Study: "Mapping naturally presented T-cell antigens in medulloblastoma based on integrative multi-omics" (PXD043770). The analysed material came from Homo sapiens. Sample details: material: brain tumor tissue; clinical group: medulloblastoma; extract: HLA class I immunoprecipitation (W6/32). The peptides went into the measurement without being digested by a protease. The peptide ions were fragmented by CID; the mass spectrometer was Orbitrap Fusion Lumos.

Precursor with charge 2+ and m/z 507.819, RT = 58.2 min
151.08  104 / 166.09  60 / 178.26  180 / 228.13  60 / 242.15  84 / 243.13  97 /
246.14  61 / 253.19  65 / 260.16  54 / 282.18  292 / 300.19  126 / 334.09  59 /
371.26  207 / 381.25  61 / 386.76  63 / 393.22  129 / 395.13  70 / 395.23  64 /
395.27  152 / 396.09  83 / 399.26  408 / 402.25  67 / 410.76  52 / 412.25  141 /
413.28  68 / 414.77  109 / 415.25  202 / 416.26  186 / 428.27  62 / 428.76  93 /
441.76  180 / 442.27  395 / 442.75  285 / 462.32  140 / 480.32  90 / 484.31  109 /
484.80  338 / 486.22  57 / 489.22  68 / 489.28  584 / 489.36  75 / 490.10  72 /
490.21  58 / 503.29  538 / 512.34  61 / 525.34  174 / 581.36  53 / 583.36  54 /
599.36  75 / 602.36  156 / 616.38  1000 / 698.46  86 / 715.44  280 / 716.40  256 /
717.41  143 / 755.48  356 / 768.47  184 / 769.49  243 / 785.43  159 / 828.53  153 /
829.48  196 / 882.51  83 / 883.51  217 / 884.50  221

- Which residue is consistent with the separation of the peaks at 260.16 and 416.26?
  Here the gap is 156.10, a match for arginine (R) with its residue mass of 156.10.

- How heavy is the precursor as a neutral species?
  Evaluating 2 × (m/z − 1.00728) gives 1013.623 Da.

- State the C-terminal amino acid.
  Leucine or isoleucine, L/I.

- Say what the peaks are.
  260.16 [y2] | 416.26 [y3] | 503.29 [y4] | 616.38 [y5] | 715.44 [y6] | 828.53 [y7] | 414.77 [y7^2] | 300.19 [b3] | 399.26 [b4] | 512.34 [b5] | 755.48 [b7] | 442.27 [b8^2] | 242.15 [y2-H2O] | 243.13 [y2-NH3] | 599.36 [y5-NH3] | 282.18 [b3-H2O] | 381.25 [b4-H2O] | 581.36 [b6-H2O] | 371.26 [a4] | 413.28 [SLVI internal]

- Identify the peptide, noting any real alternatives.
  VSLVISRQL - 0.99
Another precursor seems to contribute: IAINISRNL, 2+, precursor 507.31. Ions: 246.14 [y2] | 402.25 [y3] | 412.25 [b4] | 489.28 [y4] | 525.34 [b5] | 602.36 [y5] | 768.47 [b7] | 829.48 [y7] | 882.51 [b8]